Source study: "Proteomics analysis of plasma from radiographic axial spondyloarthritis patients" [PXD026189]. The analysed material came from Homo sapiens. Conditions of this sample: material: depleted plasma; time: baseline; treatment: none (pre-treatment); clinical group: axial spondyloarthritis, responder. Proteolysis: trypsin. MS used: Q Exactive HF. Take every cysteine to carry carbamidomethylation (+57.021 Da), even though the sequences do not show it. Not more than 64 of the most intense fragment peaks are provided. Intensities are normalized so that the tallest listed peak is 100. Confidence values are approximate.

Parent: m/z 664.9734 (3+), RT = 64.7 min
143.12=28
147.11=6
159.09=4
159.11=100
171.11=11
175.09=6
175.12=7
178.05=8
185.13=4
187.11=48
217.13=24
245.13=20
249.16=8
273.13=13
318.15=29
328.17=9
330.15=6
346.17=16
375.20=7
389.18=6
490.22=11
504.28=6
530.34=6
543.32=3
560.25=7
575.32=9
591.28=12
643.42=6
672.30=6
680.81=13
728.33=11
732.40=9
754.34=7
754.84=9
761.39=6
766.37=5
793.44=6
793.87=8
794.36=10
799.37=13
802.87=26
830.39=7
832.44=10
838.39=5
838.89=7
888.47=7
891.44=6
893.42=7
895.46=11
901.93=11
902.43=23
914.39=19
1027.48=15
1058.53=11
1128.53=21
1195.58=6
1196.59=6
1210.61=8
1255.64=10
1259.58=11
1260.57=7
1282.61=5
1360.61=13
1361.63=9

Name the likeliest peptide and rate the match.
SVMAPFTMTIDAHTN[+0.9840]GNGK - 0.95

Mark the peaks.
147.11 y1
159.11 a2
187.11 b2
217.13 internal-PF-28
245.13 internal-PF
318.15 b3
328.17 internal-PFT-18
346.17 internal-PFT
375.20 y4
389.18 b4
490.22 y5
591.28 y6
672.30 y13-17^2+
680.81 y13^2+
728.33 y7
754.34 y14^2+
754.84 y14^2+ 13C
793.87 y15-18^2+
794.36 y15-17^2+
799.37 y8
802.87 y15^2+
914.39 y9
1027.48 y10
1128.53 y11
1360.61 y13

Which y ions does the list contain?
y1, y4, y5, y6, y7, y8, y9, y10, y11, y13, y14 and y15.

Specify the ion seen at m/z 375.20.
Peak at m/z 375.20, assigned y4: the last 4 residues (GNGK), charge 1+.

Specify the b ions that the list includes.
b2, b3 and b4.